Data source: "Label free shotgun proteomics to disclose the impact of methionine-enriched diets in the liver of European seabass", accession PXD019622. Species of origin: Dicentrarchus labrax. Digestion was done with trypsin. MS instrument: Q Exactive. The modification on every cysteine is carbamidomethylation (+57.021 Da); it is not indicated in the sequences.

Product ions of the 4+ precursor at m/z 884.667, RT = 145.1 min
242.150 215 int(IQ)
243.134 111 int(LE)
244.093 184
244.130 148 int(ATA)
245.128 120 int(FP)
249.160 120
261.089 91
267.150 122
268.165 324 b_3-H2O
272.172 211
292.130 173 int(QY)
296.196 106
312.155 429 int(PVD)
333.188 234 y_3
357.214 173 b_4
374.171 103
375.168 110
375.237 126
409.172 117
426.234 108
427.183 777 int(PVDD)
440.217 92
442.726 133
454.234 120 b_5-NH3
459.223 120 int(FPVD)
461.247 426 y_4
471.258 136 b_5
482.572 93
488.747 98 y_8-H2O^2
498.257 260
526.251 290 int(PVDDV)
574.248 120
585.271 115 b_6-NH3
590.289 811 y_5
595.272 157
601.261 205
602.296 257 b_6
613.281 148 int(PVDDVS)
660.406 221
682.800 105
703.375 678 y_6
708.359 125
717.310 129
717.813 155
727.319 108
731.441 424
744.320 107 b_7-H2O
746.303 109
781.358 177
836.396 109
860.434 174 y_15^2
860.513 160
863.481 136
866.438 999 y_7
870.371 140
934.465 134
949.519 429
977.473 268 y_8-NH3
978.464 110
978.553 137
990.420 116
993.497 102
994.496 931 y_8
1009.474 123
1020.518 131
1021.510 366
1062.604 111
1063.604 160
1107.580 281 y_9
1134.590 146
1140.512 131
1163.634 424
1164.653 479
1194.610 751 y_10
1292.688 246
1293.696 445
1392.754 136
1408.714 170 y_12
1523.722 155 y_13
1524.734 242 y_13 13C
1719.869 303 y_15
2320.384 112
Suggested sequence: ATIANMCPEYGATAAFFPVDDVSIQYLEQTGR
Estimated confidence: highly likely
PTMs: only the fixed ones
Molecular formula: C156H235N39O51S2
Calculated mass: 3534.6436 Da
Cleavages seen: 14 of 31
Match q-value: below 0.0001
Protein match: Cytoplasmic aconitate hydratase (A0A8C4GKU6)
Location: 295-326
Species: Dicentrarchus labrax
Order not fixed by the main ion series: A1-A4, C7-F17, P18-V19, D21-V22, T30-R32